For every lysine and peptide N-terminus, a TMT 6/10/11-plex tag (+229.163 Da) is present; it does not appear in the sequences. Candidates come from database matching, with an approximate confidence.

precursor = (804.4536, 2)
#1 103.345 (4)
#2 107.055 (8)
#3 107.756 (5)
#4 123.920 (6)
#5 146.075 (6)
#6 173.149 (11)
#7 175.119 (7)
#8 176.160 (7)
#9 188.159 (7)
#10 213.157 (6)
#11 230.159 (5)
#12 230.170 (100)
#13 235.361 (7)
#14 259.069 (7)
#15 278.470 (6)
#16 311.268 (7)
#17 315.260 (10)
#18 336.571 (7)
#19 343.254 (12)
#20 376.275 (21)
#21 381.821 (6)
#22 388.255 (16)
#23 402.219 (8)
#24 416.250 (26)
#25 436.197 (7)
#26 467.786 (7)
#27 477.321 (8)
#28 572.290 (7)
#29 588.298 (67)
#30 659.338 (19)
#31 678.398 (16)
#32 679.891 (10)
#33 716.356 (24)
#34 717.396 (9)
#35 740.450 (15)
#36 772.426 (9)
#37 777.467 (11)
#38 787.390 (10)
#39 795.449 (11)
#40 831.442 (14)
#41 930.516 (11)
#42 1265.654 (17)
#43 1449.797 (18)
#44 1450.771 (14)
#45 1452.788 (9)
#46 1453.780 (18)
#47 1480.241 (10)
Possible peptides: {"IGSTENVSNTK": "99%"}
Modified residues: only the fixed ones
Elemental formula: C62[13C]8H120N16[15N]2O24
Theoretical neutral mass: 1606.8932 Da
Explained intensity: 37%
Backbone bonds with an ion: 6 of 10
Organism: Canis lupus
Precursor neutral mass: 1606.893 Da
Order taken from the database: G2-E5, S8-N9
Peak annotations:
m/z 230.170: tag ion
m/z 315.260: a1
m/z 343.254: b1
m/z 376.275: y1
m/z 477.321: y2
m/z 678.398: y4
m/z 717.396: b5
m/z 777.467: y5
m/z 795.449: precursor-18^2
m/z 831.442: b6
m/z 930.516: b7
m/z 1265.654: y10

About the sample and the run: This sample is of Canis lupus familiaris origin. The sample: strain: MDCK-II. Protease: trypsin. For these measurements the instrument was Orbitrap Fusion Lumos.